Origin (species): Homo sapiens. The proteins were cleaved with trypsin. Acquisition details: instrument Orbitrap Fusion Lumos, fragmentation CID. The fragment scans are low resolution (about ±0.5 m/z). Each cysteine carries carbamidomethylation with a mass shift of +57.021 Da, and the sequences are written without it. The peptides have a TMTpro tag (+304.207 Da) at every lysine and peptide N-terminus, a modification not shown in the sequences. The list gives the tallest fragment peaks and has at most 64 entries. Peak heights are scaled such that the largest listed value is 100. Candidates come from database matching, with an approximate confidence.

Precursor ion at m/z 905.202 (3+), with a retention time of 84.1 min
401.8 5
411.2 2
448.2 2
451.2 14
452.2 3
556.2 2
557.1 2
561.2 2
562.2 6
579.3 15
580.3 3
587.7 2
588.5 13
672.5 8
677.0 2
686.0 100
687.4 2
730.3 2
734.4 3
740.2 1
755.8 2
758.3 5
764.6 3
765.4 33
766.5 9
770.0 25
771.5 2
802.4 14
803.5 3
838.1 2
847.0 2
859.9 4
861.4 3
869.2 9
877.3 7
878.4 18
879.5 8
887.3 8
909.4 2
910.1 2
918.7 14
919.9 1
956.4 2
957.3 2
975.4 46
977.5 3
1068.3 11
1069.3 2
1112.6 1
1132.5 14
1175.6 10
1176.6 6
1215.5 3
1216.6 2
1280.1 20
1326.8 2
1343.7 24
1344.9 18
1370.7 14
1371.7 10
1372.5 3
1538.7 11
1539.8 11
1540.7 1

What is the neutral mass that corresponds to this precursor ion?
Neutral mass = 3 × (m/z − 1.00728) = 2712.584 Da.

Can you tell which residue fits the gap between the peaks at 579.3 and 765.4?
The difference is 186.1, which corresponds to tryptophan (W), residue mass 186.1.

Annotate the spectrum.
- b10^2+, 686.0
- b16^2+, 975.4
- y3, 765.4
- b12^2+, 770.0
- y9, 1343.7
- y9 iso1, 1344.9
- y4, 878.4
- y2, 579.3
- b4, 802.4
- y1, 451.2
- b15^2+, 918.7
- b18^2+, 1132.5
- b10, 1370.7
- y7^2+, 588.5
- b12 iso1, 1539.8
- b17^2+, 1068.3
- b12, 1538.7
- y7, 1175.6
- b10 iso1, 1371.7
- y3 iso1, 766.5
- b14^2+, 869.2
- y9^2+, 672.5
- y4 iso1, 879.5
- y2-17, 562.2
- y7 iso1, 1176.6
- y11^2+, 758.3
- b4^2+, 401.8
- b14-18^2+, 859.9
- y5, 977.5
- y2 iso1, 580.3
- y1 iso1, 452.2
- b11^2+, 734.4
- y4-17, 861.4
- b4 iso1, 803.5
- y2-18, 561.2
- b3, 687.4

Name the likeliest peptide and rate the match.
LRLDVPISGDPAPTVIWQK (firm, 99%)

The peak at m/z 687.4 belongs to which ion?
The signal at m/z 687.4 is annotated b3: the first 3 residues (LRL), charge 1+.

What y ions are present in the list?
y1, y2, y3, y4, y5, y7, y9 and y11.

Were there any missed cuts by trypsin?
1, after R2.